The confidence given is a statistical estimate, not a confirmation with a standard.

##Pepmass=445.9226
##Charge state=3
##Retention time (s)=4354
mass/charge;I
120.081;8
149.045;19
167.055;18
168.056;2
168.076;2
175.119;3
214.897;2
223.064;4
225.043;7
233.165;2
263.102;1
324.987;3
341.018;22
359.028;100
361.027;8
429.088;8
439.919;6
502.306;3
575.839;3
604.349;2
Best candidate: QGFIALRDLFR (0.90)
Mods: none | Error: +0.0 ppm | Cleavages seen: 4 of 10 | Species: Mus musculus | Precursor neutral mass: 1334.746 Da
Peak assignments: y1 (175.119), y8++ (502.306), y9++ (575.839), y10++ (604.349), b2-H2O (168.076), prec-H2O+++ (439.919), imm. F (120.081)

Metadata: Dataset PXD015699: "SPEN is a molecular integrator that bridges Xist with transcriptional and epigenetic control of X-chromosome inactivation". The sample comes from Mus musculus. Nuclear extracts from 50 million cells, sonication and Benzonase digestion, overnight GFP-trap magnetic agarose immunoprecipitation, five washes. Sample details: material: nuclear extract; extract: GFP-trap immunoprecipitate. The protease used was trypsin. Instrument used: Q Exactive HF-X. Fragmentation used: HCD.